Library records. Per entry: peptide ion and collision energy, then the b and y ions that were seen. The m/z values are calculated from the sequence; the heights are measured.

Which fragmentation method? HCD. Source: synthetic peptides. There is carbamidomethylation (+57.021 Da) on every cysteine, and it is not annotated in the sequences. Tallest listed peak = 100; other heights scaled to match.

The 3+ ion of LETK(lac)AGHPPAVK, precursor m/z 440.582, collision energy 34
[147.113,33] "y1"
[243.134,17] "b2"
[246.181,8] "y2"
[256.166,9] "y5 2+"
[317.218,3] "y3"
[324.695,1] "y6 2+"
[388.724,4] "y8 2+"
[414.271,18] "y4"
[488.782,14] "y9 2+"
[511.324,100] "y5"
[539.306,18] "y10 2+"
[544.298,1] "b4"
[603.828,2] "y11 2+"
[648.383,4] "y6"
[705.404,16] "y7"
[776.441,32] "y8"
[976.557,5] "y9"

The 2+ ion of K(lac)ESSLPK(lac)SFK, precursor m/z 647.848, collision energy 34
[147.113,21] "y1"
[294.181,9] "y2"
[330.166,28] "b2"
[381.213,19] "y3"
[417.198,19] "b3"
[504.230,3] "b4"
[581.329,4] "y4"
[617.314,3] "b5"
[678.382,100] "y5"
[791.466,12] "y6"
[878.498,15] "y7"
[965.530,85] "y8"
[1094.573,30] "y9"

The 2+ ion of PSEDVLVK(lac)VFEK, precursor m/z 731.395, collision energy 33
[147.113,100] "y1"
[185.092,45] "b2"
[276.155,24] "y2"
[314.135,21] "b3"
[423.224,67] "y3"
[429.162,93] "b4"
[522.292,46] "y4"
[528.230,36] "b5"
[641.314,26] "b6"
[722.408,81] "y5"
[821.477,61] "y6"
[934.561,80] "y7"
[1148.656,27] "y9"
[1277.699,53] "y10"
[1364.731,64] "y11"

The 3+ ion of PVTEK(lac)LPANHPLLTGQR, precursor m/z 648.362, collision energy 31
[175.119,18] "y1"
[197.128,70] "b2"
[298.176,18] "b3"
[303.178,2] "y2"
[314.171,1] "b5 2+"
[360.199,9] "y3"
[370.713,1] "b6 2+"
[392.737,14] "y7 2+"
[419.239,1] "b7 2+"
[427.219,9] "b4"
[461.247,29] "y4"
[511.779,1] "b9 2+"
[518.288,4] "y9 2+"
[553.807,4] "y10 2+"
[574.331,17] "y5"
[580.309,7] "b10 2+"
[602.333,91] "y11 2+"
[627.335,15] "b5"
[658.875,28] "y12 2+"
[685.377,1] "b12 2+"
[687.415,7] "y6"
[740.419,18] "b6"
[741.919,1] "b13 2+"
[758.933,6] "y13 2+"
[784.468,100] "y7"
[823.455,10] "y14 2+"
[873.979,50] "y15 2+"
[908.509,2] "b8"
[921.526,12] "y8"
[923.513,12] "y16 2+"
[1022.552,6] "b9"
[1035.569,8] "y9"
[1106.607,4] "y10"
[1159.611,3] "b10"
[1203.659,67] "y11"
[1316.743,8] "y12"
[1516.859,1] "y13"

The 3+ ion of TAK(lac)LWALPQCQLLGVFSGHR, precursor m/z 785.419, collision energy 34
[173.092,10] "b2"
[175.119,35] "y1"
[187.108,2] "b3 2+"
[302.154,2] "y5 2+"
[312.178,4] "y2"
[369.199,10] "y3"
[373.208,88] "b3"
[380.198,3] "y7 2+"
[456.231,21] "y4"
[486.292,18] "b4"
[541.306,3] "b9 2+"
[603.300,38] "y5"
[672.372,6] "b5"
[702.368,19] "y6"
[743.409,17] "b6"
[759.390,100] "y7"
[856.493,12] "b7"
[872.474,74] "y8"
[985.558,33] "y9"
[1081.604,26] "b9"
[1113.616,22] "y10"

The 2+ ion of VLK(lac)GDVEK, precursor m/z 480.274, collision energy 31
[147.113,13] "y1"
[213.160,22] "b2"
[276.155,8] "y2"
[293.166,1] "b5 2+"
[374.198,16] "y6 2+"
[375.224,14] "y3"
[413.276,10] "b3"
[430.740,30] "y7 2+"
[470.297,1] "b4"
[490.251,4] "y4"
[547.272,48] "y5"
[585.324,3] "b5"
[684.393,1] "b6"
[747.388,100] "y6"
[813.435,1] "b7"
[860.472,34] "y7"

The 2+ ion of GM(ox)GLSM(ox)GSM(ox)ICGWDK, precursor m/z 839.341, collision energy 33
[147.113,21] "y1"
[205.064,58] "b2"
[262.086,100] "b3"
[262.140,41] "y2"
[375.170,9] "b4"
[448.219,12] "y3"
[462.202,4] "b5"
[505.241,48] "y4"
[609.237,3] "b6"
[753.291,2] "b8"
[1013.410,4] "b10"
[1069.444,14] "y9"

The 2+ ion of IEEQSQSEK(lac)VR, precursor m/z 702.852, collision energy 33
[175.119,26] "y1"
[243.134,52] "b2"
[274.187,14] "y2"
[372.177,13] "b3"
[409.722,1] "y6 2+"
[453.238,1] "y7 2+"
[474.303,19] "y3"
[500.235,4] "b4"
[517.267,1] "y8 2+"
[581.789,1] "y9 2+"
[587.267,2] "b5"
[603.346,15] "y4"
[690.378,59] "y5"
[818.437,32] "y6"
[905.469,100] "y7"
[1033.527,38] "y8"
[1162.570,62] "y9"
[1291.612,17] "y10"

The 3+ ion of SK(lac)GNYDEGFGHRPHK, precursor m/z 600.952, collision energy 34
[147.113,6] "y1"
[284.172,4] "y2"
[288.155,27] "b2"
[337.696,1] "y5 2+"
[345.177,9] "b3"
[366.207,3] "y6 2+"
[381.224,18] "y3"
[439.741,3] "y7 2+"
[459.220,2] "b4"
[468.252,9] "y8 2+"
[532.773,20] "y9 2+"
[537.326,12] "y4"
[590.286,11] "y10 2+"
[622.283,2] "b5"
[671.818,15] "y11 2+"
[674.385,11] "y5"
[728.839,11] "y12 2+"
[731.406,26] "y6"
[737.310,1] "b6"
[757.350,100] "y13 2+"
[827.871,1] "b14 2+"
[857.408,4] "y14 2+"
[878.474,10] "y7"
[923.374,1] "b8"
[935.496,24] "y8"
[1064.538,12] "y9"
[1179.565,13] "y10"
[1342.629,3] "y11"
[1420.624,1] "b12"

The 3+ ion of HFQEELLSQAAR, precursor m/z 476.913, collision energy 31
[175.119,77] "y1"
[246.156,21] "y2"
[285.135,7] "b2"
[317.193,10] "y3"
[323.188,8] "y6 2+"
[392.685,2] "b6 2+"
[413.193,30] "b3"
[444.251,15] "y8 2+"
[445.252,29] "y4"
[449.227,6] "b7 2+"
[532.284,100] "y5"
[542.236,15] "b4"
[556.772,3] "b9 2+"
[572.801,4] "y10 2+"
[645.368,22] "y6"
[671.278,34] "b5"
[758.452,11] "y7"
[784.362,29] "b6"
[897.446,10] "b7"
[984.479,2] "b8"
[1112.537,2] "b9"

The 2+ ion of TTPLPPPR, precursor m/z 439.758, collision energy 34
[175.119,100] "y1"
[203.103,5] "b2"
[233.642,19] "y4 2+"
[272.172,37] "y2"
[300.155,3] "b3"
[369.224,9] "y3"
[466.277,52] "y4"
[676.414,21] "y6"